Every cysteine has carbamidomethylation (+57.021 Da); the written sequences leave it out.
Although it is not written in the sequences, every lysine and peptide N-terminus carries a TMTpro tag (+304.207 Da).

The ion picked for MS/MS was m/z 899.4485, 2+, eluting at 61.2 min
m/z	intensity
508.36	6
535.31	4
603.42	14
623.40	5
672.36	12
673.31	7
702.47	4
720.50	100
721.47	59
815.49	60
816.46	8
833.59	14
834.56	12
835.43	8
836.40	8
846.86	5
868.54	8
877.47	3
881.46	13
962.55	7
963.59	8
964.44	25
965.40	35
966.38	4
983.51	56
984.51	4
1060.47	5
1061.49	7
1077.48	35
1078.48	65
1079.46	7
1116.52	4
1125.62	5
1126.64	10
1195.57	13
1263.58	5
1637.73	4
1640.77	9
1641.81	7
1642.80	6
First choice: TEFGEDPDEVTVR
ID confidence: strong
PTMs: only the fixed ones | Precursor error: +4.0 ppm | Explained intensity: 27% | Bonds covered: 5 of 12 | Observed mass: 1796.882 Da
Identified fragments: 535.31 b(2); 603.42 y(5); 623.40 y(11)-H2O(2+); 815.49 y(7); 816.46 y(7) M+1; 868.54 b(5); 983.51 b(6); 984.51 b(6) M+1; 1116.52 y(10); 1195.57 b(8); 1263.58 y(11)

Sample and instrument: The sample was prepared from Streptomyces formicae. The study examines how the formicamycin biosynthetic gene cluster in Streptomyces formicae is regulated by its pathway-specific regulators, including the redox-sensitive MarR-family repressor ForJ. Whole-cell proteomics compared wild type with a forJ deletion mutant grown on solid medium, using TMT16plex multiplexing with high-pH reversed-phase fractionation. Sample details: material: whole-cell biomass; medium: SFM agar; time: 5 days growth. Proteins were cut into peptides with trypsin. Run on Orbitrap Eclipse, fragmented with CID. Low-resolution MS/MS; allow 0.5 m/z on fragment masses.